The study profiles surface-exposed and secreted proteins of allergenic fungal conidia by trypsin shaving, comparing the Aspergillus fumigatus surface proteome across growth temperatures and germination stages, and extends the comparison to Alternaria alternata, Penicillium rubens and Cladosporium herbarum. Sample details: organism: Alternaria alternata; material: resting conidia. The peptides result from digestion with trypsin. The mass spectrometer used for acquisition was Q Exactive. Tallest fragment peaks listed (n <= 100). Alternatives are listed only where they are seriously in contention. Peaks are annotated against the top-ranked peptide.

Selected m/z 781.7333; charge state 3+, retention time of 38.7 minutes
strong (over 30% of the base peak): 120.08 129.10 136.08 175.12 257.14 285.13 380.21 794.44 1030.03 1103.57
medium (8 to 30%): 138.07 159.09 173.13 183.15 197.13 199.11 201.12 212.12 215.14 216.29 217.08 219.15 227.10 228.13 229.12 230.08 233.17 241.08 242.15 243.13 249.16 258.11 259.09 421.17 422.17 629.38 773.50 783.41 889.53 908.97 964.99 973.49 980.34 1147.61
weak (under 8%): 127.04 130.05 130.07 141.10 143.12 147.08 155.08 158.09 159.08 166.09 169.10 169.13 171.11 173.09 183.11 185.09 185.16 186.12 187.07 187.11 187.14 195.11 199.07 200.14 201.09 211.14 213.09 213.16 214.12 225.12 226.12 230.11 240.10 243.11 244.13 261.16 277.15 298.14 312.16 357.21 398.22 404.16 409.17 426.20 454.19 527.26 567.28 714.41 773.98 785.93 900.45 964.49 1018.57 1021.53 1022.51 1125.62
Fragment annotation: 120.08 = F immonium; 143.12 = int LG-CO; 158.09 = y1-NH3+; 159.08 = int EG-CO; 171.11 = int LG; 175.12 = y1+; 185.16 = int LV-CO; 187.07 = int EG; 200.14 = int IN-CO; 201.12 = int DL-CO; 213.16 = int LV; 215.14 = int IE-CO; 225.12 = int IE-H2O; 228.13 = int IN; 229.12 = int DL; 230.08 = int GGD; 233.17 = int FI-CO; 242.15 = int QL; 243.11 = int NQ; 243.13 = int IE; 257.14 = a2+; 261.16 = int FI; 285.13 = b2+; 312.16 = b6-H2O++; 380.21 = b3-H2O+; 398.22 = b3+; 527.26 = b4+; 629.38 = y5+; 785.93 = y13-NH3++; 794.44 = y13++; 889.53 = y7+; 900.45 = y16-NH3++; 908.97 = y16++; 964.49 = y17-H2O++; 964.99 = y17-NH3++; 973.49 = y17++; 1018.57 = y8+; 1021.53 = y18-NH3++; 1030.03 = y18++; 1103.57 = y19++; 1147.61 = y9+
Assignment: HFIEGGDLGNREEFINQLVR
Estimated probability: 99%
Molecular formula: C103H159N31O32; Calculated mass: 2342.1767 Da; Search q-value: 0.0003; Source protein: 60S ribosomal protein (AA0117_g6745, A0A177D905); Neutral mass: 2342.178 Da